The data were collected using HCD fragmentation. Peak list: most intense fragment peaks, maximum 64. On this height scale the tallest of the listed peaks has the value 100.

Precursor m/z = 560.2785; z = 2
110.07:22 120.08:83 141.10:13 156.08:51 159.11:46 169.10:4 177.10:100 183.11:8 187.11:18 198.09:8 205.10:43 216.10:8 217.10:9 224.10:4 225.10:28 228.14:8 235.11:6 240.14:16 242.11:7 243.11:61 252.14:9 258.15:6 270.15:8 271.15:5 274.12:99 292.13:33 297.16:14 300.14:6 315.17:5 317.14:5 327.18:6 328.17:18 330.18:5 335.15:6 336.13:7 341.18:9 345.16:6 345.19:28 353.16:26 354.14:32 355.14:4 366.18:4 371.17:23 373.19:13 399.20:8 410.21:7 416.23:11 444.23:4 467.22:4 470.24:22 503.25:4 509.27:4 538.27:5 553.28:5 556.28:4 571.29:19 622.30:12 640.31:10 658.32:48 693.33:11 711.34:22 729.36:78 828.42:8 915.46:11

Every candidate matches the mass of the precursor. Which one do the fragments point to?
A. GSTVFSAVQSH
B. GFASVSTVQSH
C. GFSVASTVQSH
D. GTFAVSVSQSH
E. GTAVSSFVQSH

(C)

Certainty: 0.99
Labelled peaks:
immonium H 110.07
immonium F 120.08
y1 156.08
int(SV-CO) 159.11
int(SV-H2O) 169.10
a2 177.10
int(SV) 187.11
int(QS-H2O) 198.09
b2 205.10
int(QS) 216.10
int(FS-H2O) 217.10
y2-H2O 225.10
int(VQ) 228.14
int(FS) 235.11
int(SVA-H2O) 240.14
y2 243.11
int(SVA) 258.15
b3-H2O 274.12
b3 292.13
int(VQS-H2O) 297.16
int(VQS) 315.17
y3-H2O 353.16
y3-NH3 354.14
y3 371.17
b4-H2O 373.19
b5-H2O 444.23
y4 470.24
y5-H2O 553.28
y5 571.29
y6-H2O 640.31
y6 658.32
y7-H2O 711.34
y7 729.36
y8 828.42
y9 915.46